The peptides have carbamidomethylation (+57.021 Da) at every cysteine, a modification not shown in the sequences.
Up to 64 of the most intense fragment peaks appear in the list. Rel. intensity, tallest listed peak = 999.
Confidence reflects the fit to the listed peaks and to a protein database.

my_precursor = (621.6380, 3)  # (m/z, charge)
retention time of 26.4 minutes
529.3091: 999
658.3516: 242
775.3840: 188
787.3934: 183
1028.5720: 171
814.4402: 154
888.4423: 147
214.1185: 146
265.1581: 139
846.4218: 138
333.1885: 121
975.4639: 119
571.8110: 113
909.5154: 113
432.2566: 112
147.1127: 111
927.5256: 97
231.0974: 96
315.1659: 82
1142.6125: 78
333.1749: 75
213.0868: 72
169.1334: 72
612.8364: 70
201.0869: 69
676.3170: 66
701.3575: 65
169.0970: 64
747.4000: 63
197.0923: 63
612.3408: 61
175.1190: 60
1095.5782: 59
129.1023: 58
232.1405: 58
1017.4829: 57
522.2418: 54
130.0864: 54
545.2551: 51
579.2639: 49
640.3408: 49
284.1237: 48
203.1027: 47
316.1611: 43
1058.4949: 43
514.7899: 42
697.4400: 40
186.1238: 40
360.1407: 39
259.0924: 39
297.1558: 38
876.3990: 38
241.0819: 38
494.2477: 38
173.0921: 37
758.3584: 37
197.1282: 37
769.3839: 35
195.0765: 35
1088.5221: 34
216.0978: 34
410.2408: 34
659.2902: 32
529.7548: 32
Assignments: internal-PV-CO at 169.1334, internal-AE-CO at 173.0921, y1 at 175.1190, a2 at 186.1238, b2-NH3 at 197.0923, internal-PV at 197.1282, internal-AE at 201.0869, internal-ET-CO at 203.1027, internal-ET-H2O at 213.0868, b2 at 214.1185, internal-ET at 231.0974, y2 at 232.1405, internal-EE-H2O at 241.0819, internal-EE at 259.0924, y5++ at 265.1581, y3-NH3 at 316.1611, y3 at 333.1885, internal-ETE at 360.1407, y4 at 432.2566, a5 at 494.2477, b5 at 522.2418, y5 at 529.3091, b11-H2O++ at 529.7548, b6 at 579.2639, y6-H2O at 640.3408, y6 at 658.3516, b7-NH3 at 659.2902, b7 at 676.3170, b8-NH3 at 758.3584, y7-H2O at 769.3839, b8 at 775.3840, y7 at 787.3934, b9 at 846.4218, y8 at 888.4423, b10 at 975.4639, y9 at 1017.4829, b11-H2O at 1058.4949, y10 at 1088.5221
Proposed peptide: VNGNHGPVAETEEPVTGR (prob. 99%)
Share of listed intensity explained: 68%
Bonds covered: 14 of 17
Protein match: Phenylalanine-4-hydroxylase (PAH, A0A671WTF0)
Protein's organism: Sparus aurata
Measured neutral mass: 1861.892 Da
Order not fixed by the main ion series: V1-N2, G3-H5
Another precursor seems to contribute: VNTLIRPDGEK (2+, m/z 621.35): y1 at 147.1127, b3 at 315.1659, y3 at 333.1749, y5 at 545.2551, b6 at 697.4400, y6 at 701.3575, y7 at 814.4402, b8 at 909.5154, y8 at 927.5256, y9 at 1028.5720, b10 at 1095.5782, y10 at 1142.6125

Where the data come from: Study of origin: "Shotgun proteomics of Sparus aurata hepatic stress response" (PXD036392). This sample is of Sparus aurata origin. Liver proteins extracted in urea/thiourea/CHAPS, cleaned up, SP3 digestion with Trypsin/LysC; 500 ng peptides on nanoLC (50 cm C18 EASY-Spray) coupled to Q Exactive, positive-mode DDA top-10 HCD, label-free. The peptides result from digestion with trypsin. Acquisition instrument: Q Exactive.